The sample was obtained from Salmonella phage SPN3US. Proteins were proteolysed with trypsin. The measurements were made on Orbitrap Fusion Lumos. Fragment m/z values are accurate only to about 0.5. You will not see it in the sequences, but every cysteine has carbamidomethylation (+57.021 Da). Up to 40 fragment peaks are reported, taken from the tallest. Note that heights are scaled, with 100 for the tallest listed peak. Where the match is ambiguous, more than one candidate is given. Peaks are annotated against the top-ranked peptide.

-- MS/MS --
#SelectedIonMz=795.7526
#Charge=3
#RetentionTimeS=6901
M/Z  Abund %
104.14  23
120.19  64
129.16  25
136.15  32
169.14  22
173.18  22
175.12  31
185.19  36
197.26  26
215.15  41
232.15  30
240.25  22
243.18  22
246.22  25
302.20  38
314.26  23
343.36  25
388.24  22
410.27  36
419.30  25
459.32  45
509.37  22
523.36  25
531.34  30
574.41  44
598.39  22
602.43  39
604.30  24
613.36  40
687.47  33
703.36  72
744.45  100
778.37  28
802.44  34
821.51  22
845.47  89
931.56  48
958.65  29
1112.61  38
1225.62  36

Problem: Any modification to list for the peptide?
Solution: Yes, namely cyclisation to pyroglutamate on the N-terminus.

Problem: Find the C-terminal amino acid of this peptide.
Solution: R, that is, arginine.

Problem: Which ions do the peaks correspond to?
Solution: [(104.14, "Imm-M"), (120.19, "Imm-F"), (175.12, "y1"), (185.19, "a2"), (246.22, "y2"), (388.24, "y4"), (459.32, "y5"), (574.41, "y6"), (604.30, "b5"), (613.36, "b11(2+)"), (687.47, "y7"), (703.36, "b6"), (744.45, "y8"), (778.37, "y16(2+)"), (821.51, "b15(2+)"), (845.47, "y9"), (958.65, "y10"), (1112.61, "b10"), (1225.62, "b11")]

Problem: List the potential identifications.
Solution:
1) (pyro)-QTDFEVKPAILMALTGLDAAAAR, 99%

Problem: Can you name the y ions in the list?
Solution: y1, y2, y4, y5, y6, y7, y8, y9, y10 and y16.

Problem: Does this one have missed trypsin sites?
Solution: No missed sites.

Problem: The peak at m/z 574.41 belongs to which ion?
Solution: The peak at m/z 574.41 is y6: the last 6 residues (DAAAAR), charge 1+.

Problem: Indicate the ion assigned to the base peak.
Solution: The ion at m/z 744.45 is y8, corresponding to the last 8 residues (GLDAAAAR), charge 1+.